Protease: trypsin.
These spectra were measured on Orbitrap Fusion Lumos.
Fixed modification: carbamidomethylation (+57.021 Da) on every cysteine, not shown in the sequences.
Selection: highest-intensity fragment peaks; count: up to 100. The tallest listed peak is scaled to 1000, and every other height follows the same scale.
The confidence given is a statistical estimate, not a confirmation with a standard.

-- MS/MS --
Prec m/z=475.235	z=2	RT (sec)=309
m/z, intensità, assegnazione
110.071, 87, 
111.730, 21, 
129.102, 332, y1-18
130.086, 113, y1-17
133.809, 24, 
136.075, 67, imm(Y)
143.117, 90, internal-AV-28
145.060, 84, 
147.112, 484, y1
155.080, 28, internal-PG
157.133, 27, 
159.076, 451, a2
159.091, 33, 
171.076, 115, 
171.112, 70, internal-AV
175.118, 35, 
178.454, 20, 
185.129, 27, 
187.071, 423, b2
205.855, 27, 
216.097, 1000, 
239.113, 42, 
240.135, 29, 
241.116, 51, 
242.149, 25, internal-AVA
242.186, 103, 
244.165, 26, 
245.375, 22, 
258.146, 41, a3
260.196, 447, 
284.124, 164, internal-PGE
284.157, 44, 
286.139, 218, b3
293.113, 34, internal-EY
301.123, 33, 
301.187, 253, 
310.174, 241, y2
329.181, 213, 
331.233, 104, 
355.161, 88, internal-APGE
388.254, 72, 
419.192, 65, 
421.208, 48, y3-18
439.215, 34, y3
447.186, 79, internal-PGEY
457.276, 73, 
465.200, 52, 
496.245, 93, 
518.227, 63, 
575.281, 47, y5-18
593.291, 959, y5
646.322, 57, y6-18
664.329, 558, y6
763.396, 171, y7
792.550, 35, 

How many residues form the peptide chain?
Residues: 9.

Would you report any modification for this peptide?
Modifications to report: none.

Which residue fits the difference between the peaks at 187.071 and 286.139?
The gap comes to 99.068. The residue that fits is valine (V), residue mass 99.068.

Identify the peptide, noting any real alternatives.
DAVAPGEYK
Confidence: 0.99
Competing matches: none found

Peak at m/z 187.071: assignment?
Identity of m/z 187.071: b2 - the first 2 residues (DA), charge 1+.